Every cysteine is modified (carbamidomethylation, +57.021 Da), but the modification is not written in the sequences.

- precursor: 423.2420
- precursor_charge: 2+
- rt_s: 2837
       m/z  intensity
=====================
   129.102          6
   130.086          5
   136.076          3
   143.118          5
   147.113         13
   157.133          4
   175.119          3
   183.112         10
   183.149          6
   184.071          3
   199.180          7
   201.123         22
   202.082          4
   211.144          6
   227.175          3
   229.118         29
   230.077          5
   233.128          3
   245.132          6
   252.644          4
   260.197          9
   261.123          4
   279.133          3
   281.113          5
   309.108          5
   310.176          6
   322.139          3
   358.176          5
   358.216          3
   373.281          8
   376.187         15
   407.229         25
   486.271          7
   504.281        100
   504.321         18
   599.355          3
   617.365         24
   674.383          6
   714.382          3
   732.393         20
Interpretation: LDLPPYK
Conf.: 99%
Modifications: none | Elemental formula: C41H64N8O11 | Precursor error: -0.0 ppm | Cleavages seen: 6 of 6 | Neutral mass: 844.469 Da
Annotated peaks:
* 504.281 = y4
* 229.118 = b2
* 407.229 = y3
* 617.365 = y5
* 201.123 = a2
* 732.393 = y6
* 147.113 = y1
* 486.271 = y4-H2O
* 211.144 = int(LP)
* 183.149 = int(LP-CO)
* 310.176 = y2
* 129.102 = y1-H2O
* 130.086 = y1-NH3
* 358.176 = int(PPY)
* 261.123 = int(PY)
* 252.644 = y4++
* 714.382 = y6-H2O
* 233.128 = int(PY-CO)
* 136.076 = imm(Y)

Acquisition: Derived from Homo sapiens. Experimental condition: strain: U2OS; material: cells; genotype: overexpression of TMEM55B-GFP; extract: GFP immunoprecipitation, gel bands. Enzymatic digestion was performed using trypsin. MS2 spectra: HCD, acquired on Orbitrap Fusion Lumos.